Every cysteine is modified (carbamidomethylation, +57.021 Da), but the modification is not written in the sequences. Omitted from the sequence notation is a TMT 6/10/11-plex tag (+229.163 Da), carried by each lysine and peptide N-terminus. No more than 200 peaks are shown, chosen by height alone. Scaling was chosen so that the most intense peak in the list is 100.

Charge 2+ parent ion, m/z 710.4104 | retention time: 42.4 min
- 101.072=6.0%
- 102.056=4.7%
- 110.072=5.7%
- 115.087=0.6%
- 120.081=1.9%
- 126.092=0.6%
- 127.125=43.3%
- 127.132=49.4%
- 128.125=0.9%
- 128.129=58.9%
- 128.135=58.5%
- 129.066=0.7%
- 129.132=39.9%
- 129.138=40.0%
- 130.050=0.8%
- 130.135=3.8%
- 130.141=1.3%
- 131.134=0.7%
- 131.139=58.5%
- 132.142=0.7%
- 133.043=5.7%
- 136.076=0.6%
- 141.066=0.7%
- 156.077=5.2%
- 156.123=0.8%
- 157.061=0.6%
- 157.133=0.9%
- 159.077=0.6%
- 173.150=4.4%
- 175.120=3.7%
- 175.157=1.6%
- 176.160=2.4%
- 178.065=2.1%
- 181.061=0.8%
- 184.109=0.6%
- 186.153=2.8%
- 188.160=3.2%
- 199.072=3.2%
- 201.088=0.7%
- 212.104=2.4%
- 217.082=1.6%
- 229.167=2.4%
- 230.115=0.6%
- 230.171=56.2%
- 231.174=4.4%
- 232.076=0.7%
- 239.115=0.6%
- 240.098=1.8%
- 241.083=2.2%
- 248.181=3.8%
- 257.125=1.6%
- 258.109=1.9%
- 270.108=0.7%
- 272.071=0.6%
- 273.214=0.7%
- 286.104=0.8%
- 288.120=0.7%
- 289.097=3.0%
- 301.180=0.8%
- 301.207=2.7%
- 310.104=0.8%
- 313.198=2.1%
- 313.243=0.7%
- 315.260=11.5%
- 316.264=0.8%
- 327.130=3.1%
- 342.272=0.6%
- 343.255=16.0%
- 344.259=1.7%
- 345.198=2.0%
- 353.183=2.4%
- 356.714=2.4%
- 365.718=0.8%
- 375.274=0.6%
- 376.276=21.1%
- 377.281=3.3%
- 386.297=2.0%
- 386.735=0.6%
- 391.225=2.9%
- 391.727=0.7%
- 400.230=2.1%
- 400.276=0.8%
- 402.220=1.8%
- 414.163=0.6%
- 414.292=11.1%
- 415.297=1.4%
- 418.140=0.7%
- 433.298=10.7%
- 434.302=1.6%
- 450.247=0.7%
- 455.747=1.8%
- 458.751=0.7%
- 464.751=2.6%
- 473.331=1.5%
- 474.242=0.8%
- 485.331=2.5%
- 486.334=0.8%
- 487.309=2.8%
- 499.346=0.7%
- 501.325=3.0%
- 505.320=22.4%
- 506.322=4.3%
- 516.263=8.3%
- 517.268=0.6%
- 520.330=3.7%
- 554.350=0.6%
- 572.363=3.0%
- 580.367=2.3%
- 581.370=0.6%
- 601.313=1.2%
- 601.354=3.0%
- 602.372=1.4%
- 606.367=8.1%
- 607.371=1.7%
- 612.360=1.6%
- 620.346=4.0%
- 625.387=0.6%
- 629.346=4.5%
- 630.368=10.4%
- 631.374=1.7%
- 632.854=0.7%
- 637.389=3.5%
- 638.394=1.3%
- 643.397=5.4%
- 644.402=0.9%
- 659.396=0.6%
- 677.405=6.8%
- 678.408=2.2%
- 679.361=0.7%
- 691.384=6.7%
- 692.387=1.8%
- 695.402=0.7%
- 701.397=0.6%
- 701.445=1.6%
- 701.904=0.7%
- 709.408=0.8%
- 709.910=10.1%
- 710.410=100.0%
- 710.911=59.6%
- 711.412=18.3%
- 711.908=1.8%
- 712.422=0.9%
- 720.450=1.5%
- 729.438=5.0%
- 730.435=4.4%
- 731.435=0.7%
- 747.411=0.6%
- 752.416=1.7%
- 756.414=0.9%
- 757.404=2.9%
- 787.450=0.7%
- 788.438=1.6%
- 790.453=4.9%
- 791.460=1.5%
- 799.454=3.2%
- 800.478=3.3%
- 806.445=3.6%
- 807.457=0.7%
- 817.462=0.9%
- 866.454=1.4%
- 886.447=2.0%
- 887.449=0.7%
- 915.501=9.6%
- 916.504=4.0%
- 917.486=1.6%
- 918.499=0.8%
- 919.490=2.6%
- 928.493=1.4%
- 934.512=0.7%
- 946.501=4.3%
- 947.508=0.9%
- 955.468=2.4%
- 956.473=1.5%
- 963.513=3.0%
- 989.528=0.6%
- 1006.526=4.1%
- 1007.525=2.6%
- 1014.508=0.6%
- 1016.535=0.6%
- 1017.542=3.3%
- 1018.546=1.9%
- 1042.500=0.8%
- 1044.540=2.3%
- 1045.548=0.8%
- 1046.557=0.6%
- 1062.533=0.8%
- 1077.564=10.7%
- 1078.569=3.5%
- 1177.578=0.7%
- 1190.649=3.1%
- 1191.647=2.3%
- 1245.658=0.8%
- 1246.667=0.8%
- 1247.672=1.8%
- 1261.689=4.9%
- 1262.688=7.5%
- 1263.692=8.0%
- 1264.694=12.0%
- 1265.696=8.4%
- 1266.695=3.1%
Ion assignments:
immonium E: 102.056
tag reporter: 127.125
tag reporter: 127.132
tag reporter: 128.125
tag reporter: 128.129
tag reporter: 128.135
tag reporter: 129.132
tag reporter: 129.138
tag reporter: 130.135
tag reporter: 130.141
tag reporter: 131.134
tag reporter: 131.139
tag reporter iso1: 132.142
whole tag: 230.171
whole tag iso1: 231.174
int(ASE-H2O): 270.108
int(ASE): 288.120
a1: 315.260
a1 iso1: 316.264
b1: 343.255
b1 iso1: 344.259
y1: 376.276
y1 iso1: 377.281
a2: 386.297
b2: 414.292
b2 iso1: 415.297
a3: 473.331
y2-H2O: 487.309
b3: 501.325
y2: 505.320
y2 iso1: 506.322
a4: 602.372
b4-H2O: 612.360
y3: 620.346
b4: 630.368
b4 iso1: 631.374
y4: 691.384
y4 iso1: 692.387
a5: 701.445
prec++: 710.410
prec++ iso1: 710.911
prec++ iso2: 711.412
prec++ iso3: 711.908
b5: 729.438
y5: 790.453
y5 iso1: 791.460
b6: 800.478
b7: 915.501
b7 iso1: 916.504
y6: 919.490
y7: 1006.526
y7 iso1: 1007.525
b8: 1044.540
b8 iso1: 1045.548
b8 iso2: 1046.557
y8: 1077.564
y8 iso1: 1078.569
Proposed sequence: IASEVADEK - 0.99
Modified residues: only the fixed ones; Precursor mass error: +2.8 ppm; Share of listed intensity explained: 72%; Backbone bonds with an ion: 8 of 8; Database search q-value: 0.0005; From protein: Glycerol-3-phosphate dehydrogenase [NAD(+)] (LOC100698967, A0A669DNX4); Measured neutral mass: 1418.806 Da; Peptide ends: one end was not made by the enzyme

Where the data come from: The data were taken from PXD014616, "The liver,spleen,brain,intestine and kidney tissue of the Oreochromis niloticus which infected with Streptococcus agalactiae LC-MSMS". Origin (species): Oreochromis niloticus niloticus. Sample details: fraction: 5. Protease used: trypsin. Acquisition: HCD on Q Exactive.